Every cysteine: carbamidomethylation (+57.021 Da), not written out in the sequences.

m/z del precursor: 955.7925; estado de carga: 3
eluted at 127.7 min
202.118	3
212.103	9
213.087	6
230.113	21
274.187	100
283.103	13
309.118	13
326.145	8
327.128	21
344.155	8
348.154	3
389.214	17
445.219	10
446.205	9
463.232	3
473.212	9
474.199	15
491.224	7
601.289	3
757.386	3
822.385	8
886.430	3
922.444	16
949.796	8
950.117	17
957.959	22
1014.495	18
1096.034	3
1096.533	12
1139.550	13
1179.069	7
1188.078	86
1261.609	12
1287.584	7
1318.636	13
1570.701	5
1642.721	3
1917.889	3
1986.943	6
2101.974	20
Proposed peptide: QTNFPSYLASITNELGNEERPDDVR [confident]
Chemical formula: C122H189N35O45
Calculated mass: 2864.3577 Da
Matched intensity: 85%
Bond coverage: 14 of 24
Protein: Importin N-terminal domain-containing protein (CHLRE_01g034000v5, A0A2K3E702)
Neutral mass: 2864.356 Da
Order not shown by the fragments: Q1-T2, S10-I11, T12-E18, P21-D22, V24-R25
Peak annotations: 202.118 a2 | 212.103 b2-H2O | 213.087 b2-NH3 | 230.113 b2 | 274.187 y2 | 326.145 b3-H2O | 327.128 b3-NH3 | 344.155 b3 | 348.154 PSY internal | 389.214 y3 | 446.205 NFPS internal | 463.232 a4 | 473.212 b4-H2O | 474.199 b4-NH3 | 491.224 b4 | 601.289 y5 | 757.386 y6 | 822.385 y14++ | 886.430 y7 | 922.444 y16++ | 949.796 precursor-H2O+++ | 950.117 precursor-NH3+++ | 957.959 y17++ | 1014.495 y18++ | 1096.034 y19++ | 1139.550 y20++ | 1179.069 y21-H2O++ | 1188.078 y21++ | 1261.609 y22++ | 1287.584 b23-H2O++ | 1318.636 y23++

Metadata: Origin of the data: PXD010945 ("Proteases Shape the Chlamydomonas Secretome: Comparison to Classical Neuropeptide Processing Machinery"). In terms of species, the sample is from Chlamydomonas reinhardtii. Conditions of this sample: material: soluble secretome of mating gametes; extract: SDS-PAGE gel slice, tryptic digest. Digestion was done with trypsin. Spectrometer: Orbitrap Fusion.